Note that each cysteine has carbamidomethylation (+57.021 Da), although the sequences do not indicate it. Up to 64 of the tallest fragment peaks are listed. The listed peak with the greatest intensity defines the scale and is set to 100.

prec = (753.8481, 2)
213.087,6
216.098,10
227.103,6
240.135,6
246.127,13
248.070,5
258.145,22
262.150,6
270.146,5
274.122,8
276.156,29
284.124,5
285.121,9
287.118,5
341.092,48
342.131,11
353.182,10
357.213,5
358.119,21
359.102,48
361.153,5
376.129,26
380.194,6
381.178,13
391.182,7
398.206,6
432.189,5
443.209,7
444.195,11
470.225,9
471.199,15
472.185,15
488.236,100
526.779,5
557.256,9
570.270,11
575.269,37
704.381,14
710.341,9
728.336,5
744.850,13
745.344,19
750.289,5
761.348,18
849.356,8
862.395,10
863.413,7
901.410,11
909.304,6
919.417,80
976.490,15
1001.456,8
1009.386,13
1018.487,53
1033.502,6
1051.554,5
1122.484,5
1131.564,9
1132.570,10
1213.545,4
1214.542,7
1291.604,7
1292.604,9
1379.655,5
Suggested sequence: QSCIVGTWSPDEK, 99%
PTMs: only the fixed ones
Precursor error: -0.3 ppm
Share of listed intensity explained: 71%
Backbone bonds with an ion: 10 of 12
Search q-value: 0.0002
Source protein: Transferrin (LOC113509694, Q6UQ29)
Taxon: Galleria mellonella
Order not fixed by the main ion series: Q1-S2, E12-K13
Identified fragments: 213.087 (int(PD)), 216.098 (b2), 246.127 (int(CI-CO)), 248.070 (int(SC)), 258.145 (y2-H2O), 274.122 (int(CI)), 276.156 (y2), 342.131 (int(PDE)), 358.119 (b3-H2O), 359.102 (b3-NH3), 361.153 (int(SCI)), 376.129 (b3), 381.178 (y6++), 391.182 (y3), 432.189 (int(GTWS)), 470.225 (y4-H2O), 471.199 (b4-H2O), 472.185 (b4-NH3), 488.236 (y4), 557.256 (y5-H2O), 570.270 (b5-H2O), 575.269 (y5), 728.336 (b7-H2O), 744.850 (parent-H2O++), 761.348 (y6), 862.395 (y7), 901.410 (y8-H2O), 919.417 (y8), 1001.456 (b9-H2O), 1018.487 (y9), 1131.564 (y10), 1132.570 (y10 isotope), 1291.604 (y11), 1292.604 (y11 isotope)

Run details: Species of origin: Galleria mellonella. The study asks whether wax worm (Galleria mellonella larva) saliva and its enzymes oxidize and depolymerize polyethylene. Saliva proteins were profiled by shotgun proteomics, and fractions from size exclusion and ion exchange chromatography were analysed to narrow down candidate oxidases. Sample details: material: saliva; time: larva; medium: beeswax. Digested with trypsin. Data were collected on Q Exactive HF.